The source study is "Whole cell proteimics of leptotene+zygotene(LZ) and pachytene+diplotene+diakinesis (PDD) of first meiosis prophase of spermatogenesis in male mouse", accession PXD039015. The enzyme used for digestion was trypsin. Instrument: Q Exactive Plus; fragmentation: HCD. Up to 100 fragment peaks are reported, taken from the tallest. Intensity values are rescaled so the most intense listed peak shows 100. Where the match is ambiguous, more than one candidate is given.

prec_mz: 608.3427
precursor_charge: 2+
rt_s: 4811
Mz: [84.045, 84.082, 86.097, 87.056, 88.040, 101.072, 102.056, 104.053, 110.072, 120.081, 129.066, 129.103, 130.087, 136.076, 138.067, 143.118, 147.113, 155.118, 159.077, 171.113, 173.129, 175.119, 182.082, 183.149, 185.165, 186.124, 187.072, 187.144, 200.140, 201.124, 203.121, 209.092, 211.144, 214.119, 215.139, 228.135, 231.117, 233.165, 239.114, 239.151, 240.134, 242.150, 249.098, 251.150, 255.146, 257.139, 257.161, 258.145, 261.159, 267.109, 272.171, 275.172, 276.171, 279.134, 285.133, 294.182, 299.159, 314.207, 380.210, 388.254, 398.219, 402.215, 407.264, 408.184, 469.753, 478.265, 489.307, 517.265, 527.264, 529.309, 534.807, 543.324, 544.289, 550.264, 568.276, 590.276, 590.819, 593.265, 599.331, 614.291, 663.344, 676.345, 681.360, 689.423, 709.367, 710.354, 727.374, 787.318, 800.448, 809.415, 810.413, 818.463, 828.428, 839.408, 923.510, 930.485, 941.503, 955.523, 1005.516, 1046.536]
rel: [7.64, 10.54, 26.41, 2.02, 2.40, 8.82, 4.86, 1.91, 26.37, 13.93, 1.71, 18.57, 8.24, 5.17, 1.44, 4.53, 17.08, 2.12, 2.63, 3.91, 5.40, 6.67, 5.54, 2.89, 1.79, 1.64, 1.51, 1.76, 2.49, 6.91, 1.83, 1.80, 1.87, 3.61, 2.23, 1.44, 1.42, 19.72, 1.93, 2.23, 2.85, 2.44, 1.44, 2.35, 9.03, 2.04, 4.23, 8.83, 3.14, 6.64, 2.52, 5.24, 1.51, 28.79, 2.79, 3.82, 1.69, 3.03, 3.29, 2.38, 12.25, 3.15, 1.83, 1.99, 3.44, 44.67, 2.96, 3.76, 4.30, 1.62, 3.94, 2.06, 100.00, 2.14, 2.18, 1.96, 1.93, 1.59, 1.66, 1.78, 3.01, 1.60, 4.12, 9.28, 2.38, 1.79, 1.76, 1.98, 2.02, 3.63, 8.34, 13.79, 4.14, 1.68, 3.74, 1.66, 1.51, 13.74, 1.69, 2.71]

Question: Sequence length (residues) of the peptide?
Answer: Length: 10 residues.

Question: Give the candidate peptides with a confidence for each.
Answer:
#1 FIHESLTLQK - 0.99

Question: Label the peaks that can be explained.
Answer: 84.05 is imm E-H2O, 84.08 is imm K-NH3, 86.10 is imm L/I, 101.07 is imm Q, 102.06 is imm E, 110.07 is imm H, 120.08 is imm F, 129.10 is y1-H2O, 130.09 is y1-NH3, 147.11 is y1, 173.13 is int. SL-CO, 187.14 is int. LT-CO, 201.12 is int. SL, 215.14 is int. LT, 233.17 is a2, 239.11 is int. HE-CO, 242.15 is int. LQ, 249.10 is int. HE-H2O, 251.15 is int. IH, 257.16 is y2-H2O, 258.15 is y2-NH3, 261.16 is b2, 267.11 is int. HE, 275.17 is y2, 380.21 is b3-H2O, 388.25 is y3, 398.22 is b3, 469.75 is y8-NH3^2+, 478.27 is y8^2+, 489.31 is y4, 527.26 is b4, 534.81 is y9^2+, 599.33 is precursor-H2O^2+, 614.29 is b5, 689.42 is y6, 709.37 is b6-H2O, 727.37 is b6, 800.45 is y7-H2O, 810.41 is b7-H2O, 818.46 is y7, 828.43 is b7, 923.51 is b8-H2O, 941.50 is b8, 955.52 is y8

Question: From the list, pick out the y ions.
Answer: y1, y2, y3, y4, y6, y7, y8 and y9.

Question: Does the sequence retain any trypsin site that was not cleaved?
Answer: The peptide contains none.